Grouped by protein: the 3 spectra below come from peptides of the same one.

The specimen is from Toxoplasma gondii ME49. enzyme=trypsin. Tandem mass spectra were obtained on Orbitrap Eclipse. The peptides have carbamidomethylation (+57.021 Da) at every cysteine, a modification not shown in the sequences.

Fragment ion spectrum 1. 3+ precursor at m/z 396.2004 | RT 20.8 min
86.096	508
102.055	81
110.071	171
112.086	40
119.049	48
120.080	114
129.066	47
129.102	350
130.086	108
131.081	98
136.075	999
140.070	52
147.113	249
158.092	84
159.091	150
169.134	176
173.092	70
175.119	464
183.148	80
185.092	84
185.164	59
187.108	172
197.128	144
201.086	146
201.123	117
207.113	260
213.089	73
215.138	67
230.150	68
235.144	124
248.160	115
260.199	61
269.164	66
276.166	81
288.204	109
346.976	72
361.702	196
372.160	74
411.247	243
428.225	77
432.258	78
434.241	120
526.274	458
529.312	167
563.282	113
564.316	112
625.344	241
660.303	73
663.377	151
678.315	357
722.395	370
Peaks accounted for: immonium E = 102.06, immonium H = 110.07, immonium R-NH3 = 112.09, immonium Y = 136.08, y1-NH3 = 158.09, internal PV-CO = 169.13, internal AE-CO = 173.09, y1 = 175.12, internal PV = 197.13, internal AE = 201.09, a2 = 207.11, y6²⁺ = 361.70, y3 = 411.25, y4 = 526.27, y5 = 625.34, y6 = 722.40
Ranking: {"YAETPVDVHR": 0.99}

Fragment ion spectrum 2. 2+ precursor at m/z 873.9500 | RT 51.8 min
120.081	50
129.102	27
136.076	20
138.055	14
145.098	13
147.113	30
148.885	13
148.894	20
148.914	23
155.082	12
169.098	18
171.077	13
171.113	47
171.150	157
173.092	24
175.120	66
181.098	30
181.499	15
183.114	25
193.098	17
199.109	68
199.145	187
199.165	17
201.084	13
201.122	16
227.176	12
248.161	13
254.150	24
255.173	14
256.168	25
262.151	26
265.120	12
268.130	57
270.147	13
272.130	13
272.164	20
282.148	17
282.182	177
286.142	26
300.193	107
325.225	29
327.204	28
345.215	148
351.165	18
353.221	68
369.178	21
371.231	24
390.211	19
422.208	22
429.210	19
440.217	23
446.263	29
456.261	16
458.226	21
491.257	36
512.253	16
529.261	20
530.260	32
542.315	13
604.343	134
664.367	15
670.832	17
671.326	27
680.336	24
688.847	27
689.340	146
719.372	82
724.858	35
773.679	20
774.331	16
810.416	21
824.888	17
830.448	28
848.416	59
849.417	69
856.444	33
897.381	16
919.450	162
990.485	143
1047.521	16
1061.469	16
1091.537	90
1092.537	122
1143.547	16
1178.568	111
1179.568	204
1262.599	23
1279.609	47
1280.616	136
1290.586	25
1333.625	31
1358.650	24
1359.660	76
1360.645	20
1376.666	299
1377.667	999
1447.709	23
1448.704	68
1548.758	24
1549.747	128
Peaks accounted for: a2 = 171.15, y1 = 175.12, b2 = 199.15, y2 = 262.15, internal PTS-H2O = 268.13, internal TAP = 270.15, b3-H2O = 282.18, internal PTS = 286.14, b3 = 300.19, b4-H2O = 353.22, b4 = 371.23, y3 = 390.21, internal DLTQ = 458.23, y4 = 491.26, internal PTSTAA = 529.26, y5 = 604.34, y6 = 719.37, y7 = 848.42, y8 = 919.45, y9 = 990.49, y10 = 1091.54, y10 iso1 = 1092.54, b12 = 1143.55, y11 = 1178.57, y12-NH3 = 1262.60, y12 = 1279.61, y13-H2O = 1358.65, y13 = 1376.67, y14 = 1447.71, y15 = 1548.76
Ranking: {"VVTAPTSTAAEDLTQSR": 0.99}

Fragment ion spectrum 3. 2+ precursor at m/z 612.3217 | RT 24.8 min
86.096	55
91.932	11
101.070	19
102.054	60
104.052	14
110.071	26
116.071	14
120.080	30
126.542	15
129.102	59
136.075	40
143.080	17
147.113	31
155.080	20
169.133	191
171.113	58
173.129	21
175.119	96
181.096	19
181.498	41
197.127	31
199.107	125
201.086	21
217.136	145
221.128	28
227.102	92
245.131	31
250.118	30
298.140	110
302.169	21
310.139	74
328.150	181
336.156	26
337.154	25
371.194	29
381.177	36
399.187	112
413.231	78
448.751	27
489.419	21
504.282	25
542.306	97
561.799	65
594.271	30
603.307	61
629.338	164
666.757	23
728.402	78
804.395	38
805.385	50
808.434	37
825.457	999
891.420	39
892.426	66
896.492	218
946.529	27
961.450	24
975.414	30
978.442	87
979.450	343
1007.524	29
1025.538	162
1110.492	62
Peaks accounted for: immonium Q = 101.07, immonium E = 102.05, internal PV-CO = 169.13, a2 = 171.11, y1 = 175.12, b2-H2O = 181.10, internal PV = 197.13, b2 = 199.11, internal EA = 201.09, internal PE = 227.10, internal PEA = 298.14, b3-H2O = 310.14, b3 = 328.15, a4 = 371.19, b4-H2O = 381.18, b4 = 399.19, y8²⁺ = 413.23, y9²⁺ = 448.75, y5 = 542.31, y11²⁺ = 561.80, y6 = 629.34, y7 = 728.40, y8-NH3 = 808.43, y8 = 825.46, y9 = 896.49, b10-NH3 = 961.45, y10-H2O = 1007.52, y10 = 1025.54
Ranking: {"TPEAPVSPAQAR": 0.99}

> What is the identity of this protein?
Sulfite exporter TauE/SafE protein (TGME49_311220, S8ERU4).